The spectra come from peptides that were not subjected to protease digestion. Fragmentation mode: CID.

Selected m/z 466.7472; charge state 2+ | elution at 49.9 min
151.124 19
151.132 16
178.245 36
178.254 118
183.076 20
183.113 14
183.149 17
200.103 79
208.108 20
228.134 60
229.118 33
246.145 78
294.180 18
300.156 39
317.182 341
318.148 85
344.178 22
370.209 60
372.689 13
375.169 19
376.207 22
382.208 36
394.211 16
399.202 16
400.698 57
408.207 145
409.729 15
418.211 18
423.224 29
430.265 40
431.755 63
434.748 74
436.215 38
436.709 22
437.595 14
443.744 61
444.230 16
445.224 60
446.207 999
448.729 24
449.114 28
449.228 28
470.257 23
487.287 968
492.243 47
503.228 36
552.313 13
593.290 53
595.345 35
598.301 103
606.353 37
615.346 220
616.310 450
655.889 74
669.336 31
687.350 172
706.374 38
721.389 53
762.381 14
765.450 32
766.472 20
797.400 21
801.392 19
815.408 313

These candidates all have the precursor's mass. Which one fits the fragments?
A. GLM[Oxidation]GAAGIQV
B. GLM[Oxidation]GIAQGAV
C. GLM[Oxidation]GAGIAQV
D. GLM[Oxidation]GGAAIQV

Choice C, GLM[Oxidation]GAGIAQV. Tally of matched b and y ions: 9 for A, 7 for B, 13 for C and 9 for D.

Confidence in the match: 99%
Peak assignments: 200.103 internal AQ; 228.134 y2-H2O; 229.118 y2-NH3; 246.145 y2; 300.156 y3-NH3; 317.182 y3; 318.148 b3; 370.209 internal GIAQ; 375.169 b4; 382.208 b5-CH4SO; 418.211 a5; 430.265 y4; 434.748 precursor-CH4SO²⁺; 446.207 b5; 470.257 y5-NH3; 487.287 y5; 503.228 b6; 552.313 b7-CH4SO; 598.301 b7-H2O; 615.346 y7; 616.310 b7; 669.336 b8-H2O; 687.350 b8; 762.381 y8; 797.400 b9-H2O; 815.408 b9